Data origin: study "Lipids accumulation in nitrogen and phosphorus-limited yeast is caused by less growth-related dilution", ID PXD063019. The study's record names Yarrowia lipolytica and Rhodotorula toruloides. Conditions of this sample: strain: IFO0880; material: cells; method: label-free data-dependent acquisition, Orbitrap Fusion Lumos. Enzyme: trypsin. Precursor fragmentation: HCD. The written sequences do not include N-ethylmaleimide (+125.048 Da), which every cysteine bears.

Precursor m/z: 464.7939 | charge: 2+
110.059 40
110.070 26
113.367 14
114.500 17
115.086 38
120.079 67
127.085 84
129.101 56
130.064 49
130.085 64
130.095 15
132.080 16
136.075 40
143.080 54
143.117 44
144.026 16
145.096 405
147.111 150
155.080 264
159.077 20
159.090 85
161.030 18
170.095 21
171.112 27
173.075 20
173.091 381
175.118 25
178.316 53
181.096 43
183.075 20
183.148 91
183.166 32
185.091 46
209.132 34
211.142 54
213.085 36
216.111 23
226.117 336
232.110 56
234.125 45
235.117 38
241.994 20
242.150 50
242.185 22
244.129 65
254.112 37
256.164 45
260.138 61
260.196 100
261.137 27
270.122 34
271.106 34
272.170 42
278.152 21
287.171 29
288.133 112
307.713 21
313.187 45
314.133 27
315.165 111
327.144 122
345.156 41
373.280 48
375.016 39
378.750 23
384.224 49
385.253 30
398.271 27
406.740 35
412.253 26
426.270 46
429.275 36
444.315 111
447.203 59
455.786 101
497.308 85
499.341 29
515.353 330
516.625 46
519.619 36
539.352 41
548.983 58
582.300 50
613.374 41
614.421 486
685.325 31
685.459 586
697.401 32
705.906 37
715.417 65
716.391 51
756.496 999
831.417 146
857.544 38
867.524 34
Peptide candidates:
* ATAAVAALLK: 99%
Molecular formula: C42H77N11O12
Calculated mass: 927.5753 Da
Precursor mass error: -2.2 ppm
Cleavages seen: 9 of 9
Neutral mass: 927.573 Da
Assigned peaks:
115.086: int AA-CO
129.101: y1-H2O
130.085: y1-NH3
143.080: int AA
143.117: int AV-CO
145.096: a2
147.111: y1
155.080: b2-H2O
171.112: int AV
173.091: b2
226.117: b3-H2O
242.150: int AAV
242.185: y2-H2O
244.129: b3
256.164: int AAL
260.196: y2
287.171: a4
307.713: y6²⁺
313.187: int AAVA
315.165: b4
373.280: y3
378.750: y8²⁺
429.275: y9²⁺
444.315: y4
455.786: parent-H2O²⁺
515.353: y5
614.421: y6
685.459: y7
756.496: y8
857.544: y9